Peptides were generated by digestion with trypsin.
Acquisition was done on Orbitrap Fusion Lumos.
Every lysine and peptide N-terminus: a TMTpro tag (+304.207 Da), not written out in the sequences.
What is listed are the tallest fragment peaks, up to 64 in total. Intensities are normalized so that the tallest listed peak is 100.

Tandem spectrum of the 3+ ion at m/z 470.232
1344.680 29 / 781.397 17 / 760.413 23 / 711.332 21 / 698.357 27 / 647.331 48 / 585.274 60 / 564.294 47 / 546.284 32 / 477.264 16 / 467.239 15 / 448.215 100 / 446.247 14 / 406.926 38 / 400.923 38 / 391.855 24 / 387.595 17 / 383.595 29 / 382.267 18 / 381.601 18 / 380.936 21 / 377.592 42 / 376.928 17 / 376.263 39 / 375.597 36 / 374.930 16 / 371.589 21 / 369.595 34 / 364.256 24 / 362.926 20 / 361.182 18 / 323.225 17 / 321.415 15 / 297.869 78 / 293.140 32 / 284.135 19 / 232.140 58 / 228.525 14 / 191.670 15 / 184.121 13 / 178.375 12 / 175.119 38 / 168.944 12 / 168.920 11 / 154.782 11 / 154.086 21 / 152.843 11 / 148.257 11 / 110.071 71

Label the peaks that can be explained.
immonium H = 110.07, y1 = 175.12, y2 = 232.14, y5-H2O²⁺ = 284.14, y5²⁺ = 293.14, y3 = 361.18, y4 = 448.22, b2 = 477.26, b3-H2O = 546.28, b3 = 564.29, y5 = 585.27, b4-CH4SO = 647.33, y6 = 698.36, b4 = 711.33, b5-CH4SO = 760.41, y7-CH4SO = 781.40

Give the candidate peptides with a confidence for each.
DGSM(ox)LHSEGR
P(correct): 99%